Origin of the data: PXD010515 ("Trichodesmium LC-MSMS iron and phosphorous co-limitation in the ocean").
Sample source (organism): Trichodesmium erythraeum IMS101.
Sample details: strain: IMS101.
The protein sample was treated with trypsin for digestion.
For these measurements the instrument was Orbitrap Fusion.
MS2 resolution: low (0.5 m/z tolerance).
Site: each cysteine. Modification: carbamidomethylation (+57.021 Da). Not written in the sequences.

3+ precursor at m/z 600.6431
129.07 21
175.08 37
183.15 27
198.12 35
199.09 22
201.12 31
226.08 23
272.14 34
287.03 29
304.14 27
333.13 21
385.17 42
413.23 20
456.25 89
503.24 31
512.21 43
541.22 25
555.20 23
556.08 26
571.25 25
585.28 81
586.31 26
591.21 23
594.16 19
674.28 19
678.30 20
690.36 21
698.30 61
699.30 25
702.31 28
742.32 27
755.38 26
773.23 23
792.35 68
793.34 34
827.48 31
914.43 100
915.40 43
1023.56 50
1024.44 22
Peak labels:
914.43 → y8
456.25 → y4
585.28 → y5
698.30 → y6
915.40 → y8 isotope
385.17 → y3
175.08 → y1
272.14 → y2
827.48 → y7
702.31 → b6
742.32 → y13++
755.38 → b7-H2O
586.31 → y5 isotope
541.22 → y10-NH3++ or y10-H2O++
699.30 → y6 isotope
773.23 → b7
678.30 → y12++
674.28 → a6
Top hit: SQTQEQAISELEALPR (0.99)
Precursor mass error: +0.8 ppm | Share of listed intensity explained: 53% | Bonds covered: 12 of 15 | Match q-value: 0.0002 | Species: Trichodesmium erythraeum | Observed mass: 1798.907 Da